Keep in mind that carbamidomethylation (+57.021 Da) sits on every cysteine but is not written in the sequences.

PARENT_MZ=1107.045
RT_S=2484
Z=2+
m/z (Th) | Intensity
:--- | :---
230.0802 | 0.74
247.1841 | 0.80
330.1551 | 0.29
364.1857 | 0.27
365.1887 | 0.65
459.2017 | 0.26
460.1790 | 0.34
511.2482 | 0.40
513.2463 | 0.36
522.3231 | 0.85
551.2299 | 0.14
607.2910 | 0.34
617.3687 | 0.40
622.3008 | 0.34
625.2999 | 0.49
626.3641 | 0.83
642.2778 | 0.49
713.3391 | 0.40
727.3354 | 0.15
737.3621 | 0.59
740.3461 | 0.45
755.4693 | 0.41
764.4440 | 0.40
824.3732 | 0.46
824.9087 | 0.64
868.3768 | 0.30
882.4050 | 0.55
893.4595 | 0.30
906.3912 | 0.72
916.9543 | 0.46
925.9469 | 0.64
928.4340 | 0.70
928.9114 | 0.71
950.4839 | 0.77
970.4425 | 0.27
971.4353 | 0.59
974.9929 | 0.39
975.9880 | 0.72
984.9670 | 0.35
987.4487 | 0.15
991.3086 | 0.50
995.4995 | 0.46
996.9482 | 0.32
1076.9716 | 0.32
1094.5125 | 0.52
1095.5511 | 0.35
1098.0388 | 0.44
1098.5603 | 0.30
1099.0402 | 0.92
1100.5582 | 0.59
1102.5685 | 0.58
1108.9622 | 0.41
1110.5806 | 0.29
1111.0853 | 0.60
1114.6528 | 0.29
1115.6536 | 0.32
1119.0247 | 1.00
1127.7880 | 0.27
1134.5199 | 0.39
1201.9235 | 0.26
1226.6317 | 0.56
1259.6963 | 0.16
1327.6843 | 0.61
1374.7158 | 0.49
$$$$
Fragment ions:
364.19,b3
511.25,b4
522.32,y4
607.29,b5-H2O
625.30,b5
764.44,y6
893.46,y7
916.95,y15-NH3++
950.48,y8
970.44,b8-NH3
974.99,y16++
987.45,b8
1095.55,y9-H2O
1098.04,precursor-H2O++
1100.56,b9
1226.63,y10
Best hit: YTVFNSQFLYGENQYLVK (prob. 99%)
Formula: C105H149N23O30
Theoretical neutral mass: 2212.0841 Da
Matched intensity: 23%
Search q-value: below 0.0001
Stretches of unproven order: Y1-T2, S6-F8, N13-Q14, Y15-K18

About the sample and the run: Sample origin: Flavobacterium sp. F52. The sample: strain: DSM2064 (UW101); material: whole cells; medium: minimal A medium with glucose. Digestion protease: trypsin. The instrument used was Orbitrap Fusion.